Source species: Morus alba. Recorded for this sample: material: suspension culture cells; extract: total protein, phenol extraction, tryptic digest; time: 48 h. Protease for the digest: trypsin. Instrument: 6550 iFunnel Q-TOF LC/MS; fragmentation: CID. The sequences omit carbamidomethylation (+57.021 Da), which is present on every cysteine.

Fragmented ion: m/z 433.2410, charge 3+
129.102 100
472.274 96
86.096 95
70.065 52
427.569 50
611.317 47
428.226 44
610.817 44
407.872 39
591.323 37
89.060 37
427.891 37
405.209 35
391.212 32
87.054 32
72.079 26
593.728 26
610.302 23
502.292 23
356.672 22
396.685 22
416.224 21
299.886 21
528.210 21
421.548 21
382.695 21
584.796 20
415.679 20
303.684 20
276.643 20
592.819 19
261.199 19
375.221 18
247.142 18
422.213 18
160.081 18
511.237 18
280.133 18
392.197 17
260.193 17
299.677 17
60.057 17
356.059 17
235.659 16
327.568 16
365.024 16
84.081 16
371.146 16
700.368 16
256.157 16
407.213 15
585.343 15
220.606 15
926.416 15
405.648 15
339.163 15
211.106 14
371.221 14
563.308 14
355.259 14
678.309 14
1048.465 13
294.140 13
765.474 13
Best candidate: LKIDQNNPDLK
Probability: 95%
Modifications: none
Theoretical neutral mass: 1296.7038 Da
Intensity explained: 35%
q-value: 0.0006
Source protein: phosphoglucomutase (alpha-D-glucose-1,6-bisphosphate-dependent) (L484_001565, W9SPR1)
Location: 510-520
Order taken from the database: K2-Q5, L10-K11
Annotation: 70.065 = immonium P, 84.081 = immonium K-NH3, 86.096 = immonium L/I, 87.054 = immonium N, 129.102 = y1-H2O, 260.193 = y2, 299.677 = b5 2+, 375.221 = y3, 405.209 = b7-NH3 2+, 427.569 = precursor-NH3 3+, 472.274 = y4, 592.819 = y10 2+, 700.368 = y6, 926.416 = y8-NH3